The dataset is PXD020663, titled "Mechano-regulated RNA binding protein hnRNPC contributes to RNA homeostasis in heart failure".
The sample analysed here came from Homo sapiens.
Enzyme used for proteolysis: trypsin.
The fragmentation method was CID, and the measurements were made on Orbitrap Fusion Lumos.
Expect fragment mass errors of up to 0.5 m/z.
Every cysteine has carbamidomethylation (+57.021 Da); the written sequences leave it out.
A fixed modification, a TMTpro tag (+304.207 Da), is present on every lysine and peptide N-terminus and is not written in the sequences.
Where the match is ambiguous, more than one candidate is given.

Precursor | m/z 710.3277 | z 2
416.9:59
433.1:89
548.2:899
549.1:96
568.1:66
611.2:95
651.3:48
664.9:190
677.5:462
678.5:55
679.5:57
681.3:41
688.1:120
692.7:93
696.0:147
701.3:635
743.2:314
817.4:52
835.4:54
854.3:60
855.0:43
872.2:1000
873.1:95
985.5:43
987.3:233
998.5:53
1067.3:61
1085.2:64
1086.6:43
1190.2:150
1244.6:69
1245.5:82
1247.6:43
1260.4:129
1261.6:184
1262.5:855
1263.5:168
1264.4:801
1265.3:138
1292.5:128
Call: QDEGTYSCR (0.99)
Formula: C51[13C]7H91N15[15N]2O22S
Theoretical neutral mass: 1418.6421 Da
Mass error: -0.9 ppm
From protein: Obscurin (OBSCN, Q5VST9)
Position in protein: 863-871
Observed mass: 1418.641 Da
Stretches of unproven order: G4-T5, S7-C8
Fragment assignments:
- 743.2: y6
- 872.2: y7
- 987.3: y8
- 433.1: b1
- 548.2: b2
- 835.4: b5
- 998.5: b6
- 1245.5: b8
- 568.1: y4-NH3
- 854.3: y7-H2O
- 817.4: b5-H2O
- 1067.3: b7-H2O
- 701.3: precursor-H2O²⁺
- 549.1: b2+i
- 873.1: y7+i